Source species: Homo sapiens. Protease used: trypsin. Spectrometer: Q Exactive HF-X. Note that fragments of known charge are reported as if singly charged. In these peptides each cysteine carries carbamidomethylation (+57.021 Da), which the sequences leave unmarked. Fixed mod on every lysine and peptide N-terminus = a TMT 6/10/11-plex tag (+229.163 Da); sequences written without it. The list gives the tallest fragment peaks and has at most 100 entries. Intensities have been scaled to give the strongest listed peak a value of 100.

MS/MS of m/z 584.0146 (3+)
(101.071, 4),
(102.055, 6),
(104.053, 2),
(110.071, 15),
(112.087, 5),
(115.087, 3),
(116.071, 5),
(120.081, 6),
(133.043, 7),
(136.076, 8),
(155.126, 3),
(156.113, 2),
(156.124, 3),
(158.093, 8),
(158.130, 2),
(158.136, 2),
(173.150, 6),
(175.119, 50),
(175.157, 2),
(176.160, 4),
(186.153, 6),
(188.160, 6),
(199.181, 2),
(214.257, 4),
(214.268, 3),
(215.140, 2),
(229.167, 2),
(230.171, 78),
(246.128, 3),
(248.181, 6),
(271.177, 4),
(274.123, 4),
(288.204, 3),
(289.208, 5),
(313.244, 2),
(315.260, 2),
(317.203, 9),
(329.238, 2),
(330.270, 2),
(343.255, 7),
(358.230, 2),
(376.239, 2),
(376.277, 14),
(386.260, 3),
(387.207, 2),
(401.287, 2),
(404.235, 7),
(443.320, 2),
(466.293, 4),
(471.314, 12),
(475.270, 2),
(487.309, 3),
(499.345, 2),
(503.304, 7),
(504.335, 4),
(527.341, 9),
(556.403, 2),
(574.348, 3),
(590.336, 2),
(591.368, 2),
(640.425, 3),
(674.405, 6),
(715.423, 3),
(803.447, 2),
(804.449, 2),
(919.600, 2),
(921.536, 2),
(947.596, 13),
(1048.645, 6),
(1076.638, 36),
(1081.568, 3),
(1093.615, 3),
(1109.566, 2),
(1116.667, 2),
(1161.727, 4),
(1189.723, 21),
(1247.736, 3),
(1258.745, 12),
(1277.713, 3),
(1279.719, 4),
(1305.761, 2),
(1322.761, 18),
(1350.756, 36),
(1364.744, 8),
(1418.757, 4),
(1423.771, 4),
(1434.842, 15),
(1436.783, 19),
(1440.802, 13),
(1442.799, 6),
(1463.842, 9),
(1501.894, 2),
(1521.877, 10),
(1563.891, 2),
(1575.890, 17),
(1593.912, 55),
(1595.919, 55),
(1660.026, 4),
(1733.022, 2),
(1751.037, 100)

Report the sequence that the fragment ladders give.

With a charge of 3+, the precursor at m/z 584.0146 amounts to 1749.022 Da as a neutral molecule.

y ladder, read from the C-terminal end, beginning with water plus a proton (19.018):
y1 175.119: +156.101 = R
y2 288.204: +113.085 = L/I
y3 401.287: +113.083 = L/I
y5 674.405: +273.118 = a gap (could be C(+57.02) + L/I, or S + W, in either order)
y6 803.447: +129.042 = E
y8 1247.736: +444.289 = a gap (could be K(+229.16) + S, in either order)
Gap from the last y ion to MH+: 502.29 = a gap (could be C(+57.02) + L/I, or S + W, after taking off the terminal +229.16, in either order)

b series (read from the N-terminus; start 1.007, a proton):
b1 317.203: +316.196 = S with the terminal +229.16
b2 404.235: +87.032 = S
b3 503.304: +99.069 = V
b4 590.336: +87.032 = S
b5 947.596: +357.260 = K(+229.16)
b6 1076.638: +129.042 = E
b7 1189.723: +113.085 = L/I

Given the precursor mass, the b ion at 1189.723 and the y ion at 401.287 break bonds that are 160.03 apart: C(+57.02)

For the matched peptide, SSVSKELCLIR, the calculated mass is 1749.022 Da. Caveat: nothing in these steps tells L from I.

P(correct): 99%
Peak identities:
* 102.055 = Imm-E
* 112.087 = Imm-R-NH3
* 133.043 = Imm-C(cam)
* 158.093 = y1-NH3
* 175.119 = y1
* 230.171 = tag ion
* 271.177 = y2-NH3
* 288.204 = y2
* 289.208 = a1
* 317.203 = b1
* 376.239 = a2
* 387.207 = internal LCL
* 401.287 = y3
* 404.235 = b2
* 503.304 = b3
* 590.336 = b4
* 674.405 = y5
* 803.447 = y6
* 919.600 = a5
* 947.596 = b5
* 1048.645 = a6
* 1076.638 = b6
* 1161.727 = a7
* 1189.723 = b7
* 1247.736 = y8